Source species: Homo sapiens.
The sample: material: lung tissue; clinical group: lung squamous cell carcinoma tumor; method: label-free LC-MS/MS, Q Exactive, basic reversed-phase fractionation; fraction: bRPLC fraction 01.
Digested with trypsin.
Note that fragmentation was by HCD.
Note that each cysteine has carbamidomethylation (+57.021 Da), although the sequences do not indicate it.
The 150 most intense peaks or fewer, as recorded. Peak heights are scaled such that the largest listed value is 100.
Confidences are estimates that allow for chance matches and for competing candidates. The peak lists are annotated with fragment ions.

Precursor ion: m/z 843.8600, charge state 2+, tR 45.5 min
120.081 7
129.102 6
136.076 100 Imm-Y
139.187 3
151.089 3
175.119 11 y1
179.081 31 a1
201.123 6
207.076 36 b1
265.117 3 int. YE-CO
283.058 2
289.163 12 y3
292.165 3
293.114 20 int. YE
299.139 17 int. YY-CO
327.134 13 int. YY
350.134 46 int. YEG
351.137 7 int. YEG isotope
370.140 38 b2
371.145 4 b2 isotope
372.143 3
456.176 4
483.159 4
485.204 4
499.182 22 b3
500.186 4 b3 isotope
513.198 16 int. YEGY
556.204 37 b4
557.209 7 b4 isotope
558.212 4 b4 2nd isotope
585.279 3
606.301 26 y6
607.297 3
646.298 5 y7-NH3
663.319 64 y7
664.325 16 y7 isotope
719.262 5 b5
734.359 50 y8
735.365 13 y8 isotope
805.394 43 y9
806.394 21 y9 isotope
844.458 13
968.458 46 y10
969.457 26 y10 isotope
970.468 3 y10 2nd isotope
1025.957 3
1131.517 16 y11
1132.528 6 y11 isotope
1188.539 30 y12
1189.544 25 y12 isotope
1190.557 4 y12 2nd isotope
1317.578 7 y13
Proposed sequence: [+43.0058]-YYEGYYAAGPGYGGR 99%
Elemental formula: C78H99N19O24 | Precursor error: -3.3 ppm | Intensity explained: 93% | Organism: Homo sapiens | Neutral mass: 1685.705 Da | Order not fixed by the main ion series: P10-Y12